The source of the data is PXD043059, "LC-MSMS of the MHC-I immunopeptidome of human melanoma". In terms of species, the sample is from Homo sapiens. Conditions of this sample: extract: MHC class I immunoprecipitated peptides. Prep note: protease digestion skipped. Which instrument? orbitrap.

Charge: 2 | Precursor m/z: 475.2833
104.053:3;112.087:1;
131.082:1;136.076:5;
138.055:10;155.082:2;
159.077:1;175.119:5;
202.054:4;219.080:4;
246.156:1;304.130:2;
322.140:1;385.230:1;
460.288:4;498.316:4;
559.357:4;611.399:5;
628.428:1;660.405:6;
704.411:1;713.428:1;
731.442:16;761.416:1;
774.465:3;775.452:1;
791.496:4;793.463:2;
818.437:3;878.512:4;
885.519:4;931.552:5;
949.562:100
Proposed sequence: ASYLIRAR, probability 0.99
Modifications: none
Chemical formula: C42H72N14O11
Theoretical neutral mass: 948.5505 Da
Mass error: +1.6 ppm
Bond coverage: 5 of 7
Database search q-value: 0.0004
From protein: 5,6-dihydroxyindole-2-carboxylic acid oxidase (TYRP1, P17643)
Measured neutral mass: 948.552 Da
Order not shown by the fragments: L4-R6
Labelled peaks:
- 112.087: imm R-NH3
- 131.082: a2
- 136.076: imm Y
- 159.077: b2
- 175.119: y1
- 246.156: y2
- 304.130: b3-H2O
- 322.140: b3
- 385.230: y3-NH3
- 498.316: y4-NH3
- 611.399: y5-NH3
- 628.428: y5
- 704.411: b6
- 774.465: y6-NH3
- 775.452: b7
- 791.496: y6
- 878.512: y7
- 949.562: parent
Another precursor seems to contribute: AM[Oxidation]ATVTALR [z=2] - b2 219.080, y4 460.288, y5 559.357, y6 660.405, y7 731.442